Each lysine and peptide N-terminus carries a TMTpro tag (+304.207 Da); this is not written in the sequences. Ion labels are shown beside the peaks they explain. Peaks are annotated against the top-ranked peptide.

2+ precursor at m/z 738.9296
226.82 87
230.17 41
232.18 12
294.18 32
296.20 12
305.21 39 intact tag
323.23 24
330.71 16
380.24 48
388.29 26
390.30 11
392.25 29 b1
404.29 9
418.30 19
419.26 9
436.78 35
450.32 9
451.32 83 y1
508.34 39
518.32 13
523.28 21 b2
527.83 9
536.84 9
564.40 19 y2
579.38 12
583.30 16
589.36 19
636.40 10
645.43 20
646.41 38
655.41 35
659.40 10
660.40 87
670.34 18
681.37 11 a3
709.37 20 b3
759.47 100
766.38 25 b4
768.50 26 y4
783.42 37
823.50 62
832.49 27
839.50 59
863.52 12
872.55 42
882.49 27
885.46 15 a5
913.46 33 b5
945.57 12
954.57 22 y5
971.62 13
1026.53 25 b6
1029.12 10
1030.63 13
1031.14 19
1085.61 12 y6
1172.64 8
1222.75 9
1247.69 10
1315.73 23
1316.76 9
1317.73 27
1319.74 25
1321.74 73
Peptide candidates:
- SMWGFLK (0.99)
PTMs: only the fixed ones
Chemical formula: C58[13C]14H111N11[15N]4O15S
Mass error: -0.6 ppm
Intensity explained: 22%
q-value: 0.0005
Measured neutral mass: 1475.845 Da
Probable co-eluting peptide: ILDWIKPYQK, charge 3, m/z 739.46; its peaks: 579.38 is y2 | 646.41 is b3 | 832.49 is b4 | 839.50 is y4 | 945.57 is b5

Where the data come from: The protease here was trypsin. Measurements were performed with Orbitrap Fusion Lumos as the instrument.